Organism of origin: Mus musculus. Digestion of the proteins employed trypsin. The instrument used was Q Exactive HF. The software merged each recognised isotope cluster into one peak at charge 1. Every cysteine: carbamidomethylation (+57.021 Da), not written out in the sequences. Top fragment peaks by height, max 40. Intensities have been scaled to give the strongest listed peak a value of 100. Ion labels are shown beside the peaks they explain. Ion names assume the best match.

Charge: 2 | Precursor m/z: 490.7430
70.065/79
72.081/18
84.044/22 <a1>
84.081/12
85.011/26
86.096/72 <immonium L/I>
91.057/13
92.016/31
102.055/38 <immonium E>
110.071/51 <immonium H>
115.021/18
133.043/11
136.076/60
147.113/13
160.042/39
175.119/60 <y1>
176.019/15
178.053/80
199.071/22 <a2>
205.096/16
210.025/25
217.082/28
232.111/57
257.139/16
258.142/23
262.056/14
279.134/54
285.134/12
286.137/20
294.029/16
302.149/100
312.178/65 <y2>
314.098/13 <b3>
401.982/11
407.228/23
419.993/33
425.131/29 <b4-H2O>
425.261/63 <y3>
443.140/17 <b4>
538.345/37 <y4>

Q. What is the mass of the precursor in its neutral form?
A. With 1.00728 as the proton mass, (m/z − 1.00728) × 2 = 979.471 Da.

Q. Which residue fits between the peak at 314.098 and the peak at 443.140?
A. Spacing 129.042 -> glutamate (E), residue mass 129.043.

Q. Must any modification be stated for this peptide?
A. Yes. Mods: cyclisation to pyroglutamate on the N-terminus.

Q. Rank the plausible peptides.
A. (pyro)-QDSELLHR
Certainty: secure, 99%
Competing matches: none in contention

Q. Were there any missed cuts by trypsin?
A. There are none.

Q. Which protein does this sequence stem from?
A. Espin (Espn, Q9ET47), residues 522 to 529 (shared; other genes: 1).

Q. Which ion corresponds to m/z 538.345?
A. Peak at m/z 538.345, assigned y4: the last 4 residues (LLHR), charge 1+.